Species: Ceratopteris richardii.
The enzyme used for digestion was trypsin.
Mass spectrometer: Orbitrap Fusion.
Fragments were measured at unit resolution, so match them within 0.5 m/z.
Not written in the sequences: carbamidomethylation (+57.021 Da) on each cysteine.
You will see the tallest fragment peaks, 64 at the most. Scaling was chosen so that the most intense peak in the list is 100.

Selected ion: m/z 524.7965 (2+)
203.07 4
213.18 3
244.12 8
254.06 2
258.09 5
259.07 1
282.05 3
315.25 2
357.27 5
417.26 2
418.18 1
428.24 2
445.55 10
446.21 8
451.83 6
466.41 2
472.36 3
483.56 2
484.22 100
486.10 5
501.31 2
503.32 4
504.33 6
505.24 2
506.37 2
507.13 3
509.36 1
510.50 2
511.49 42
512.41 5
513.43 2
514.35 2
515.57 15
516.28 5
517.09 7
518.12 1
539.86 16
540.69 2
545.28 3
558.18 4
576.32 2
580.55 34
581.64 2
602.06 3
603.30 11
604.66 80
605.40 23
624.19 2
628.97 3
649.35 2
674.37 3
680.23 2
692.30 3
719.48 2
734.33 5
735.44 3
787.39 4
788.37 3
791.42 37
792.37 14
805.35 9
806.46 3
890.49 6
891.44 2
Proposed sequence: TGVGMVFLPK (99%)
Modified residues: none; Formula: C49H81N11O12S; Share of listed intensity explained: 29%; Bond coverage: 7 of 9; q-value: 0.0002; From protein: glutamate synthase (ferredoxin) (KP509_38G027700, A0A8T2Q2J3); Taxon: Ceratopteris richardii; Neutral mass: 1047.578 Da; Residues whose order the peaks leave open: T1-G2, P9-K10
Annotation:
- 791.42: y_7
- 515.57: precursor-H2O^2+
- 792.37: y_7 M+1
- 603.30: y_5
- 445.55: y_8^2+
- 805.35: b_8
- 446.21: b_5
- 244.12: y_2
- 890.49: y_8
- 504.33: y_4
- 258.09: b_3
- 734.33: y_6
- 357.27: y_3
- 787.39: b_8-H2O
- 674.37: b_7-H2O
- 692.30: b_7
- 735.44: y_6 M+1
- 545.28: b_6
- 806.46: b_8 M+1
- 428.24: b_5-H2O
- 505.24: y_4 M+1
- 891.44: y_8 M+1